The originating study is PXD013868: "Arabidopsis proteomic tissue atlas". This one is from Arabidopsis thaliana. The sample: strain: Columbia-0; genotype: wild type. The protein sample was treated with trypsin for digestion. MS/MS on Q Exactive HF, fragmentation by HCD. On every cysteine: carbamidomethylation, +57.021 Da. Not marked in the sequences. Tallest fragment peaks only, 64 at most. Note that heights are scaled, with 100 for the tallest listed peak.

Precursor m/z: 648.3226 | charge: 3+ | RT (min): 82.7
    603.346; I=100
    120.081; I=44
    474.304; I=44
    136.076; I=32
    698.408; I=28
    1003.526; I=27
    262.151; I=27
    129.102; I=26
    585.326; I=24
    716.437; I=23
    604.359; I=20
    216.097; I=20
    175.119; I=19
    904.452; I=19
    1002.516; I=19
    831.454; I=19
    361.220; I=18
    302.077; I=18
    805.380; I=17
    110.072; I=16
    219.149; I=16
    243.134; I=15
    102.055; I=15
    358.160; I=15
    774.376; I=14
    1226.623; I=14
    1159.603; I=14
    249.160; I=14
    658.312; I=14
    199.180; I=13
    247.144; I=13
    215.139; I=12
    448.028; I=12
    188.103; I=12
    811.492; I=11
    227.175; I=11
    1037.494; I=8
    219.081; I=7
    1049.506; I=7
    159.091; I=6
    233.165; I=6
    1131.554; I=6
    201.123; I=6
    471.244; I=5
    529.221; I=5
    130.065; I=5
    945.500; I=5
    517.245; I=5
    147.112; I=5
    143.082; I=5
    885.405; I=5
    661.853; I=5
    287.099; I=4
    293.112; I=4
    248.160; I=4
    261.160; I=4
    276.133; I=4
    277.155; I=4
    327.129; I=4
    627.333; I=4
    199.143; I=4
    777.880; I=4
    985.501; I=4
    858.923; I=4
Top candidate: NTEYIYGVVVFTGHDTK - 0.99
Modifications: none; Chemical formula: C89H131N21O28; Theoretical neutral mass: 1941.9472 Da; Matched intensity: 30%; Bond coverage: 8 of 16; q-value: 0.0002; Residues the ladder does not order: N1-T2, E3-Y6, G7-V8, T12-D15
Fragment annotation: y1 (147.112); y2 (248.160); y6 (658.312); y7 (805.380); y8 (904.452); y9 (1003.526); y11 (1159.603); b2 (216.097); y1-H2O (129.102); y9-H2O (985.501); b3-H2O (327.129); a2 (188.103); immonium E (102.055); immonium H (110.072); immonium F (120.081); immonium Y (136.076)
Likely co-fragmented peptide: VKDEIILEGNDIELVSR [z=3] - y1 (175.119); y2 (262.151); y3 (361.220); y4 (474.304); b5 (585.326); y5 (603.346); b6 (698.408); b7 (811.492); y7 (831.454); y8 (945.500); y9 (1002.516); b11 (1226.623)